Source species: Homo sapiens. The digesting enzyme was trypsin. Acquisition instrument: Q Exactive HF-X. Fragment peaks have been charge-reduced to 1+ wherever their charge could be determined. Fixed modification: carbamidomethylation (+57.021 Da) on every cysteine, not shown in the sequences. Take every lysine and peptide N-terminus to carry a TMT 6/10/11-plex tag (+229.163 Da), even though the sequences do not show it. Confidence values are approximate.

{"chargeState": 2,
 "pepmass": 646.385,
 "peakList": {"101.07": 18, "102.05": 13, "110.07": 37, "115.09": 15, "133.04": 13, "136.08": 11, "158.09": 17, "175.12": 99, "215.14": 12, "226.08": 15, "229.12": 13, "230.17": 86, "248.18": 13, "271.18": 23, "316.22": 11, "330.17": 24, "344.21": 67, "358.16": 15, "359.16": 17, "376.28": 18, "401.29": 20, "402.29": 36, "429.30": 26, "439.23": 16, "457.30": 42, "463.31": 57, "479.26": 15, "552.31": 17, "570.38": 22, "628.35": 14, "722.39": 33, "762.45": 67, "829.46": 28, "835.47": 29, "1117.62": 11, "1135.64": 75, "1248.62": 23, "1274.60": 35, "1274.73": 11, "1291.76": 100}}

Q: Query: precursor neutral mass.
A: (m/z − 1.00728) × 2 = 1290.755 Da.

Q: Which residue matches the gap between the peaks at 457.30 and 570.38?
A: With a residue mass of 113.08, leucine or isoleucine (L/I) matches the gap of 113.08.

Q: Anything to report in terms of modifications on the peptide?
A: None.

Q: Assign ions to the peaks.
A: y1 +K = 376.28, y2 +S = 463.31, y5 +GSD = 722.39, y6 +L = 835.47, b1 +N = 344.21, b2 +I = 457.30, b3 +L = 570.38, b6 +GSD = 829.46, a1 = 316.22, a2 = 429.30, prec = 1291.76, whole tag = 230.17

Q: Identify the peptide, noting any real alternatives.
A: NILGSDSK
How sure: confident, 98%
Runners-up: -

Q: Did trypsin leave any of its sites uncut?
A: Count: 0.